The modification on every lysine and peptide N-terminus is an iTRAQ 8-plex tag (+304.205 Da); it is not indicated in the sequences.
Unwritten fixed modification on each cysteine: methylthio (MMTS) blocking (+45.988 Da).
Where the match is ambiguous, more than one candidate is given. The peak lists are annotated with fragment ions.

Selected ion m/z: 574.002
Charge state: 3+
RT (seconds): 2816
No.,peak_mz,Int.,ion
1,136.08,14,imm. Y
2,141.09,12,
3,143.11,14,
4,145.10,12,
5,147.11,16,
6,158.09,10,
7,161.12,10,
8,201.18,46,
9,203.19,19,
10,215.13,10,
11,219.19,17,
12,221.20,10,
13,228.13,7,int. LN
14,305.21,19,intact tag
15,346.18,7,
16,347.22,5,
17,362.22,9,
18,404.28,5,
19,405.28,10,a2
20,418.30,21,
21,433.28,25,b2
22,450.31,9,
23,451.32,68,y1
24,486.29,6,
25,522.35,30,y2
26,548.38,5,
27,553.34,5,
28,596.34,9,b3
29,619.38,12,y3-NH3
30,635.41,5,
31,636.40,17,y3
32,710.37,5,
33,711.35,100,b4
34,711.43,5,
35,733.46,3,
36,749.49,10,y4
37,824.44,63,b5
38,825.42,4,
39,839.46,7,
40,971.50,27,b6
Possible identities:
1. GAYDIFLNAK (confident)
Modified residues: only the fixed ones
Calculated mass: 1718.9817 Da
Share of listed intensity explained: 59%
Cleavages seen: 8 of 9
Protein match: Leucine-rich PPR motif-containing protein, mitochondrial (LRPPRC, P42704)
Precursor neutral mass: 1718.984 Da
Order taken from the database: G1-A2

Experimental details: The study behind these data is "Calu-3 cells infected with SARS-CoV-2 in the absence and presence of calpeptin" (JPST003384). Sample from Homo sapiens. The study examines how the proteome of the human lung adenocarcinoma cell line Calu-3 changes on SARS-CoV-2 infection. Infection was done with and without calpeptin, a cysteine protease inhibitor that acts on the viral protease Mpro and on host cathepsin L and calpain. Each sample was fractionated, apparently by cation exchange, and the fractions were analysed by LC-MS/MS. The sample: strain: Calu-3; material: cells. The digestion used trypsin. Data acquired on TripleTOF 5600.